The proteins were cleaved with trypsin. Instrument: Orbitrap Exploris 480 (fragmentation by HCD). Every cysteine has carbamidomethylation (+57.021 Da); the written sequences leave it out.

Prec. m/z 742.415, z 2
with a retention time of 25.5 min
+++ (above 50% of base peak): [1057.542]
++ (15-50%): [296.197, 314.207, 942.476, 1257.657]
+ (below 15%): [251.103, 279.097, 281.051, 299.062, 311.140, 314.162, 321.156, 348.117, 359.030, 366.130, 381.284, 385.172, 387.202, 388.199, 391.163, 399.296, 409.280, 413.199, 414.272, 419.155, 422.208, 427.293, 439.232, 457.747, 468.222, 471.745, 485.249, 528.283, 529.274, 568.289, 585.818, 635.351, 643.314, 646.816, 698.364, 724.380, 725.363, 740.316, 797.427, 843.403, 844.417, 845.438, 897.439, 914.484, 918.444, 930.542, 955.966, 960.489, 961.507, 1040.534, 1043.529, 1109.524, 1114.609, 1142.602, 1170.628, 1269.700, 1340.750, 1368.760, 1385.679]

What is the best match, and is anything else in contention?
LISLPYSRPQNVP, 0.99

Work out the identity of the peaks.
int(YS) at 251.103 | b3-H2O at 296.197 | b3 at 314.207 | a4 at 399.296 | b4-H2O at 409.280 | b4 at 427.293 | y4-H2O at 439.232 | y8-H2O++ at 471.745 | y9++ at 529.274 | y10++ at 585.818 | b11++ at 635.351 | y7 at 797.427 | b8 at 930.542 | y8-H2O at 942.476 | y8 at 960.489 | y9 at 1057.542 | y10 at 1170.628 | y11 at 1257.657 | b11 at 1269.700 | b12 at 1368.760